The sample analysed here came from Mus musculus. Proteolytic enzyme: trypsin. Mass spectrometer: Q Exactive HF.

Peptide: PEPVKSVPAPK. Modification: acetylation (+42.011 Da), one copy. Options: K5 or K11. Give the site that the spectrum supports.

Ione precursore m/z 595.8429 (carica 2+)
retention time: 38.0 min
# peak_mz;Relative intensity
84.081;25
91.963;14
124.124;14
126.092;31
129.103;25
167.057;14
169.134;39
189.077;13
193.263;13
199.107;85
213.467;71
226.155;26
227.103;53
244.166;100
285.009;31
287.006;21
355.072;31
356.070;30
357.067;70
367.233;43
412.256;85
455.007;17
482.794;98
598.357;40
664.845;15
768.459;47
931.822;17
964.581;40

Modified at K5: PEPVK[+42.0106]SVPAPK. K5, not K11, is consistent with y2 at 244.166, y4 at 412.256 and y6 at 598.357.

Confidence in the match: 0.99
Fragment annotation:
y2 244.17
y9^2+ 482.79
a2 199.11
y4 412.26
b2 227.10
y7 768.46
int. PVK[+42.0106] 367.23
y6 598.36
y9 964.58
immonium K(ac)-NH3 126.09
y2-H2O 226.16
immonium K-NH3 84.08
y1-H2O 129.10